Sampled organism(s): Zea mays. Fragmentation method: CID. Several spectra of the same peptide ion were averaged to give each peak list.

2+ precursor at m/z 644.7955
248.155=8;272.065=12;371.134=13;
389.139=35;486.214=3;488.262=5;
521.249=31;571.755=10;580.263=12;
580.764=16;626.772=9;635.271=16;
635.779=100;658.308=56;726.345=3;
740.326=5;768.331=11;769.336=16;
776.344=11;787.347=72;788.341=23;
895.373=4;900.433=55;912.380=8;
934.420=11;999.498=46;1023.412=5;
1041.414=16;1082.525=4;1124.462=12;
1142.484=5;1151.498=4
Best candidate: EC[Carbamidomethyl]VLEHGSETK
Confidence: 0.99
Explained intensity: 87%
Order taken from the database: G7-S8
Peak labels: 248.155 = y2, 272.065 = b2-H2O, 371.134 = b3-H2O, 389.139 = b3, 521.249 = y5, 580.263 = y10^2, 580.764 = y10^2 isotope, 635.779 = precursor-H2O^2, 658.308 = y6, 740.326 = a6, 768.331 = b6, 769.336 = y7-H2O, 787.347 = y7, 788.341 = y7 isotope, 900.433 = y8, 912.380 = b8, 999.498 = y9, 1023.412 = b9-H2O, 1041.414 = b9, 1124.462 = b10-H2O, 1142.484 = b10